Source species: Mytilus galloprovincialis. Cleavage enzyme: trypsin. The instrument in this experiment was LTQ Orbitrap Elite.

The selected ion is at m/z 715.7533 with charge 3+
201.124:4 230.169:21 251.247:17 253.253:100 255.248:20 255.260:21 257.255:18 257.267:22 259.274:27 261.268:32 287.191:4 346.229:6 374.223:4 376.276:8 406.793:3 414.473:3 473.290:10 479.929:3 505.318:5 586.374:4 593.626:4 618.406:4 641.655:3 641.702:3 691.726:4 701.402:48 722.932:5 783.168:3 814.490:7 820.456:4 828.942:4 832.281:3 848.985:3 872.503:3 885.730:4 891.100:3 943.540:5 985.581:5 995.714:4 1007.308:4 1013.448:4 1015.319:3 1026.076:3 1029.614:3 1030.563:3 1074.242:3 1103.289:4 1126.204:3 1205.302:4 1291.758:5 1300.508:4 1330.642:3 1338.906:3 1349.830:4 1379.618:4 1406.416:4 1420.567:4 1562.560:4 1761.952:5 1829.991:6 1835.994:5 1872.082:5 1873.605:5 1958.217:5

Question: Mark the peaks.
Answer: 230.169 is intact tag | 287.191 is b1 | 346.229 is a2 | 374.223 is b2 | 376.276 is y1 | 473.290 is b3 | 505.318 is y2 | 586.374 is b4 | 618.406 is y3 | 701.402 is b5 | 722.932 is y10++ | 814.490 is b6 | 872.503 is y5-NH3 | 943.540 is b7 | 985.581 is y6-NH3 | 1030.563 is b8

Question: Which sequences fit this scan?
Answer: (tmt)-GSVLDIESLLDRLEK(tmt) (confidence 0.99)

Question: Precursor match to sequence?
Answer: Computed m/z 715.7559, giving -3.6 ppm error.

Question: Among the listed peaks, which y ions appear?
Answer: y1, y2, y3 and y10.

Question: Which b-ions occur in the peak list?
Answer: b1, b2, b3, b4, b5, b6, b7 and b8.